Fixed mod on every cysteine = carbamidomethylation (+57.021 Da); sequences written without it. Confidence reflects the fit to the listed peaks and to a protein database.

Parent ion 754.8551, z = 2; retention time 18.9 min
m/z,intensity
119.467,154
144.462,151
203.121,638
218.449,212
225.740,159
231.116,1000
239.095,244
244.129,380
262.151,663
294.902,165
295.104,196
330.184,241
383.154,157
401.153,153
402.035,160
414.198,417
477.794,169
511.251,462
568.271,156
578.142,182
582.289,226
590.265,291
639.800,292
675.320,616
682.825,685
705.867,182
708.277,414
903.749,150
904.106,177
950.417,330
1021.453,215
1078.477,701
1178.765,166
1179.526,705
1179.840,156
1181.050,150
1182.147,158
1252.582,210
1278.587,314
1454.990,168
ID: MVVTGAK(gg)SEDDSR (0.99)
Molecular formula: C59H101N19O25S; Bonds covered: 7 of 12; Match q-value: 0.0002; Observed mass: 1507.696 Da; Residues whose order the peaks leave open: M1-V2, S8-D11, S12-R13
Peak annotations: a2 at 203.121; b2 at 231.116; y2 at 262.151; b3 at 330.184; y10²⁺ at 590.265; y11²⁺ at 639.800; y6 at 708.277; y7 at 950.417; y8 at 1021.453; y9 at 1078.477; y10 at 1179.526; y11 at 1278.587

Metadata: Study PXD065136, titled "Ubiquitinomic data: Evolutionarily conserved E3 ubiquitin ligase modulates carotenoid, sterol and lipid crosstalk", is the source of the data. The sample was obtained from Phaffia rhodozyma. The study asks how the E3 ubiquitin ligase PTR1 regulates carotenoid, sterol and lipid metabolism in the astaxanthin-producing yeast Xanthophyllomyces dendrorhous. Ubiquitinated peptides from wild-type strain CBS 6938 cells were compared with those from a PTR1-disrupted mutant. Recorded for this sample: strain: CBS 6938; genotype: wild type; material: cells; time: 12 h culture; extract: K-ε-GG ubiquitin remnant peptide enrichment. Cleavage enzyme: trypsin. Instrument used: Q Exactive HF-X. Fragmentation used: HCD.